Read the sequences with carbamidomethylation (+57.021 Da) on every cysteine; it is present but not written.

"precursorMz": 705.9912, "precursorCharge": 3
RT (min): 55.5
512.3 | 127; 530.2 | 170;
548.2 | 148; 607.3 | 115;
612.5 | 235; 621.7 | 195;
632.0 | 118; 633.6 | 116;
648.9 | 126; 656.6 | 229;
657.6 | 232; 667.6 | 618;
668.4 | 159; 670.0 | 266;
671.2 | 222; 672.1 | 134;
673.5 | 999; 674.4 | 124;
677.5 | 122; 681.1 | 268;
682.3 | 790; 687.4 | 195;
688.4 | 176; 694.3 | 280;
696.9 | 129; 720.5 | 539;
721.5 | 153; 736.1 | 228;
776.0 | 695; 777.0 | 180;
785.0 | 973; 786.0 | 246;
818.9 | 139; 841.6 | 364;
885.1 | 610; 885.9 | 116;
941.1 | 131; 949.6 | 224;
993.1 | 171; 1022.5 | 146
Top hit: MSESLETDPAITAAKQS[Phospho]TR
Confidence: possible
Could also be: MSESLETDPAIT[Phospho]AAKQSTR (unlikely); MSESLETDPAITAAKQST[Phospho]R (unlikely)
Peak assignments (first sequence):
mz,ion
612.5,y11++
670.0,y12++
720.5,y13++
785.0,y14++
885.1,y16++
949.6,y17++
633.6,y17+++
993.1,y18++
548.2,b5+
677.5,b6+
736.1,y14-H3PO4++
530.2,b5-H2O+
841.6,y15++ or y7+
673.5,prec-H3PO4+++

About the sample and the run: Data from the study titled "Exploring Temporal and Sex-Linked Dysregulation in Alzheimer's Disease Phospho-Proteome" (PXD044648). Origin (species): Mus musculus. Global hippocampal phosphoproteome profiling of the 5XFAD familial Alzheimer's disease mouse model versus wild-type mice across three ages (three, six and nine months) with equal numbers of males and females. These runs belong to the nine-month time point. Conditions of this sample: material: hippocampus; time: 9 months of age; extract: TiO2-enriched phosphopeptides. Digestion enzyme: trypsin. Acquisition: CID on LTQ Orbitrap Elite. Fragment m/z values are accurate only to about 0.5.